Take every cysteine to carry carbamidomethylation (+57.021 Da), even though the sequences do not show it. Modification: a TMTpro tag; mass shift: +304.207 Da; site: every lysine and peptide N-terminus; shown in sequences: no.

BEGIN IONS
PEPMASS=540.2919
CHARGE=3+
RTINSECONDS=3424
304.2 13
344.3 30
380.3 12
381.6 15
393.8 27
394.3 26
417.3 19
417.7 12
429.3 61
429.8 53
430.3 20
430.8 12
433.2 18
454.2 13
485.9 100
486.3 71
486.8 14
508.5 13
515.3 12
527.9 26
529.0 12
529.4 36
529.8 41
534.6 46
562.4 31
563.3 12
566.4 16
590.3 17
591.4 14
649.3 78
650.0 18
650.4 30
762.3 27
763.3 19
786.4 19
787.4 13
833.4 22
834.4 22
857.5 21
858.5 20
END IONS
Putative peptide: VGEPVALSEEER
Confidence: 99%
Modified residues: only the fixed ones; Elemental formula: C63[13C]7H116N16[15N]2O25; Theoretical neutral mass: 1617.8535 Da; Cleavages seen: 7 of 11; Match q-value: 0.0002; Protein's organism: Homo sapiens; Neutral mass: 1617.854 Da; Stretches of unproven order: V1-E3, P4-V5, E11-R12
Fragment ions: y2 at 304.2 | y6^2+ at 381.6 | y7^2+ at 417.3 | b6^2+ at 429.3 | y3 at 433.2 | b7^2+ at 485.9 | y9^2+ at 515.3 | b8^2+ at 529.8 | prec-H2O^3+ at 534.6 | y4 or a3 at 562.4 | b3 at 590.3 | y5 at 649.3 | y6 at 762.3 | b5 at 786.4 | y7 at 833.4 | b6 at 857.5

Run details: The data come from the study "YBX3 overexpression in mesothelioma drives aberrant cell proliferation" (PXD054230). Organism(s): Homo sapiens. The sample: material: cultured cells; mixed conditions: mesothelioma patient-derived cell lines 7T, 8T, 13T and healthy primary control cells. The proteins were cleaved with trypsin. Instrument: Orbitrap Fusion Lumos; fragmentation: CID. Fragment tolerance: 0.5 m/z.